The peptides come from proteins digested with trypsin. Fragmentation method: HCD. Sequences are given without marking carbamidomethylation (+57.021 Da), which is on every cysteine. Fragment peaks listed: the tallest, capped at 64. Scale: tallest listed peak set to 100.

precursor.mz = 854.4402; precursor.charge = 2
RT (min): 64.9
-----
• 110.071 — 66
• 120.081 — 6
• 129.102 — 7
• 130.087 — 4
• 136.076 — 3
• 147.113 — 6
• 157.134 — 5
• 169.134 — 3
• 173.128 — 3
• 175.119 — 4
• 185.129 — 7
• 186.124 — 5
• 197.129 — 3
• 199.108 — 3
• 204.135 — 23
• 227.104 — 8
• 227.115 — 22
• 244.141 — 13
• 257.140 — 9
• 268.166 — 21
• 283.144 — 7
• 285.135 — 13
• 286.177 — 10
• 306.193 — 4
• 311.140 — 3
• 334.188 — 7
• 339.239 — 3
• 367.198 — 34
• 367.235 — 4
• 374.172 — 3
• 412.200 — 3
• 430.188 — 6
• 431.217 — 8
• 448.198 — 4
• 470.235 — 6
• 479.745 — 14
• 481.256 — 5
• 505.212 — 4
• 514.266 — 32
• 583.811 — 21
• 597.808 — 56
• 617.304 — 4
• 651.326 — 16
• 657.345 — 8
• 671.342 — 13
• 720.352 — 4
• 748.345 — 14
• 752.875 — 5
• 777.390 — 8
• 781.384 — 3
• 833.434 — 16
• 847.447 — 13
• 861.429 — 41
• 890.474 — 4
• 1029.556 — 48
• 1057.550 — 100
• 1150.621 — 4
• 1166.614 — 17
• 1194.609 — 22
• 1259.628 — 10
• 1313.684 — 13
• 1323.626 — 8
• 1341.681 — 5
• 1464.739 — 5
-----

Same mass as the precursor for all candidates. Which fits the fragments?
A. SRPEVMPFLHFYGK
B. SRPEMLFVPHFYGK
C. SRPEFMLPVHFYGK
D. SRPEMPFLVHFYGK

C
b and y ion matches: 15 for A, 18 for B, 21 for C and 16 for D.

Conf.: near certain
Labelled peaks: 110.071: H immonium, 120.081: F immonium, 129.102: y1-H2O, 130.087: y1-NH3, 136.076: Y immonium, 147.113: y1, 169.134: internal PV-CO, 186.124: y2-H2O, 197.129: internal PV, 199.108: internal PE-CO, 204.135: y2, 227.104: internal PE, 227.115: b2-NH3, 244.141: b2, 257.140: internal HF-CO, 283.144: internal FY-CO, 285.135: internal HF, 311.140: internal FY, 334.188: internal PVH, 367.198: y3, 374.172: internal PEF, 431.217: b7^2, 448.198: internal HFY, 470.235: b4, 479.745: b8^2, 481.256: internal PVHF, 505.212: internal PEFM, 514.266: y4, 597.808: b10^2, 617.304: b5, 651.326: y5, 671.342: b11^2, 720.352: a6, 748.345: b6, 752.875: b12^2, 781.384: b13^2, 833.434: a7, 847.447: y7, 861.429: b7, 1029.556: a9, 1057.550: b9, 1166.614: a10, 1194.609: b10, 1313.684: a11, 1341.681: b11, 1464.739: y12